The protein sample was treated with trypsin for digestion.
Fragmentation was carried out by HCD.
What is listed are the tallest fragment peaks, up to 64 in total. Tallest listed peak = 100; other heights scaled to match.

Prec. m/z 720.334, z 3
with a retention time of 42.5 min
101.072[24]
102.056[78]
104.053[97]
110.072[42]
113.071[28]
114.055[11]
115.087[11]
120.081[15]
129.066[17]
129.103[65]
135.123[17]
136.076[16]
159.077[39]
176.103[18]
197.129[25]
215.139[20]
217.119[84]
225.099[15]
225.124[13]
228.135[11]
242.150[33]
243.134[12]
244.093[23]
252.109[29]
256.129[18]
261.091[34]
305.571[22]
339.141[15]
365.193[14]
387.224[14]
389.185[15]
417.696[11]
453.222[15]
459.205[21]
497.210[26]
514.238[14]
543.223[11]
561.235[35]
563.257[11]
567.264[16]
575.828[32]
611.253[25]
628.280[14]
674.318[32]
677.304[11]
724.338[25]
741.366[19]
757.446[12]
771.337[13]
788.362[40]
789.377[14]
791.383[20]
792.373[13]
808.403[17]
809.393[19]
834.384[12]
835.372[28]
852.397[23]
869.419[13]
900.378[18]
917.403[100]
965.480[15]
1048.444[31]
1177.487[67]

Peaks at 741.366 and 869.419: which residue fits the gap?
gap=128.053; residue=glutamine (Q); residue mass=128.059

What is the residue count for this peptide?
18 residues.

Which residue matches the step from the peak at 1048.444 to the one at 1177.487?
Taking the difference yields 129.043, in agreement with glutamate (E), residue mass 129.043.

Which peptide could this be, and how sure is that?
1. KMEGDLNEMEIQLNHSNR(+0.98), 0.90

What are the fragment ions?
| m/z | ion |
|---|---|
| 101.072 | immonium Q |
| 102.056 | immonium E |
| 104.053 | immonium M |
| 110.072 | immonium H |
| 159.077 | y1-NH3 |
| 176.103 | y1 |
| 215.139 | int. EI-CO |
| 225.099 | int. HS |
| 225.124 | int. EI-H2O |
| 228.135 | int. LN |
| 242.150 | int. IQ |
| 243.134 | int. EI |
| 244.093 | int. NE |
| 252.109 | int. NH |
| 261.091 | int. ME |
| 339.141 | int. NHS |
| 365.193 | int. LNH |
| 389.185 | b3 |
| 459.205 | b8++ |
| 497.210 | y4-NH3 |
| 514.238 | y4 |
| 543.223 | b5-H2O |
| 561.235 | b5 |
| 611.253 | y5-NH3 |
| 628.280 | y5 |
| 674.318 | b6 |
| 724.338 | y6-NH3 |
| 741.366 | y6 |
| 771.337 | b7-NH3 |
| 788.362 | b7 |
| 852.397 | y7-NH3 |
| 869.419 | y7 |
| 900.378 | b8-NH3 |
| 917.403 | b8 |
| 965.480 | y8-NH3 |
| 1048.444 | b9 |
| 1177.487 | b10 |

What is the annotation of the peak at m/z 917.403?
At m/z 917.403: b8, corresponding to the first 8 residues (KMEGDLNE), charge 1+.

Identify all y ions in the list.
y1, y4, y5, y6 and y7.

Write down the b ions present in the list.
b3, b5, b6, b7, b8, b9 and b10.